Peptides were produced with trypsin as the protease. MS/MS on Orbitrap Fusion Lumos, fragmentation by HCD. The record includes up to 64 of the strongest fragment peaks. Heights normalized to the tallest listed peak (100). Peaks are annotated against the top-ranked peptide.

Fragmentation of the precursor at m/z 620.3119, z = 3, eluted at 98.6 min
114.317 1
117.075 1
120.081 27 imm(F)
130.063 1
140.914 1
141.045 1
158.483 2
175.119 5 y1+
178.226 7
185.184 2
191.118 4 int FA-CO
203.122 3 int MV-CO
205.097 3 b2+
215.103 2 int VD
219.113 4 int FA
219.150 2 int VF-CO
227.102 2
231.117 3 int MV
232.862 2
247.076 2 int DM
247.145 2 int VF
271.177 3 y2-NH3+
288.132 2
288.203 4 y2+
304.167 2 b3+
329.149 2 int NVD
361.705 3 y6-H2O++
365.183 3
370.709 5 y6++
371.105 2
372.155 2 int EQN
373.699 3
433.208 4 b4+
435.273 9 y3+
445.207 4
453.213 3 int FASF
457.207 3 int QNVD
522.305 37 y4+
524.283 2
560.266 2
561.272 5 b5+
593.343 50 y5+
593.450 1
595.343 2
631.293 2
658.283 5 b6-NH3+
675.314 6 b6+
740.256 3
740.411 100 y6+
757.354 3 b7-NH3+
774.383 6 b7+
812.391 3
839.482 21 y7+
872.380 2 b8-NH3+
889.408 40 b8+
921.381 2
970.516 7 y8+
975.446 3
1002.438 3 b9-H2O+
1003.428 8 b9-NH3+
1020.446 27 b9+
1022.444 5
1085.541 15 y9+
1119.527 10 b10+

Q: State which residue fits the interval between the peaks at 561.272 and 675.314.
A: The gap amounts to 114.042; the matching residue is asparagine (N) at residue mass 114.043.

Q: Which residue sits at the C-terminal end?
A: Residue: arginine (R).

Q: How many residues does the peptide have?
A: 16 residues in total.

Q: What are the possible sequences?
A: {"FGVEQNVDMVFASFIR": "99%"}

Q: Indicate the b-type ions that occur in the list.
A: b2, b3, b4, b5, b6, b7, b8, b9 and b10.

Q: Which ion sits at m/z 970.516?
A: m/z 970.516 corresponds to y8+, i.e. the last 8 residues (MVFASFIR), charge 1+.

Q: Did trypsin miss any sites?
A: It has none.

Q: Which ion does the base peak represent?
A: m/z 740.411: y6+, the last 6 residues (FASFIR), charge 1+.